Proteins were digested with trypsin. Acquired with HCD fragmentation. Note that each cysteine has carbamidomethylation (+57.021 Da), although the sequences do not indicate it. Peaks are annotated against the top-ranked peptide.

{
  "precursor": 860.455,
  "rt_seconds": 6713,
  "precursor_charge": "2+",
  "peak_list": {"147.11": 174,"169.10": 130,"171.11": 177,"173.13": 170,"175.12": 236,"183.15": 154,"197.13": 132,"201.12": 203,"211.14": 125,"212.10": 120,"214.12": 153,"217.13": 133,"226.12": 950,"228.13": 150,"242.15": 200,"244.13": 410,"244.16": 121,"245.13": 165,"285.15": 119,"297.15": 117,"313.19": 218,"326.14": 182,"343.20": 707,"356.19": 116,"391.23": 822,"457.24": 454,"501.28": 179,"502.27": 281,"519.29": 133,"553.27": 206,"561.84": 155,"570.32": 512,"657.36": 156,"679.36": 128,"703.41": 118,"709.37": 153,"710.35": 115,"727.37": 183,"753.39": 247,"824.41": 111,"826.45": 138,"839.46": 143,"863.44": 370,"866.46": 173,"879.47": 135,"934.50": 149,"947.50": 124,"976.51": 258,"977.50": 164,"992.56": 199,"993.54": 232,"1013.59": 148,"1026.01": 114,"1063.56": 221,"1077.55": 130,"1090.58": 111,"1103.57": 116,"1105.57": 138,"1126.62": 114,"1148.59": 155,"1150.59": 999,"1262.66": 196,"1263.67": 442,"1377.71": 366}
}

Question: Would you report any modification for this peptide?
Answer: Yes, the peptide has carbamylation on the N-terminus.

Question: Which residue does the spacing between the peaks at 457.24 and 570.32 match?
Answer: The spacing comes out at 113.08. That corresponds to leucine or isoleucine (L/I), residue mass 113.08.

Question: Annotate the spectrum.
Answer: 147.11 is y1; 173.13 is int IS-CO; 201.12 is int IS; 214.12 is int VN; 217.13 is int PF-CO; 226.12 is b2-H2O; 228.13 is int NI; 242.15 is int LQ; 244.13 is b2; 245.13 is int PF; 313.19 is int VVN; 343.20 is b3; 391.23 is y3; 457.24 is b4; 501.28 is y4-H2O; 502.27 is y4-NH3; 519.29 is y4; 570.32 is b5; 657.36 is b6; 703.41 is y6; 839.46 is b8-H2O; 863.44 is y7; 1063.56 is y9; 1150.59 is y10; 1263.67 is y11; 1377.71 is y12

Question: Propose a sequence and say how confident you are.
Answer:
- [+43.0058]-TVVNISSLCALQPFK 0.99

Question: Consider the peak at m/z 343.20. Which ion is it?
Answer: m/z 343.20 is identified as b3, representing the first 3 residues (TVV), charge 1+.

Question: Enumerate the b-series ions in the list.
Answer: b2, b3, b4, b5 and b6.

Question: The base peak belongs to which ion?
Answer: The m/z 1150.59 peak is y10, meaning the last 10 residues (SSLCALQPFK), charge 1+.

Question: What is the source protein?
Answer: Sepiapterin reductase (SPR, P35270), residues 151 to 165.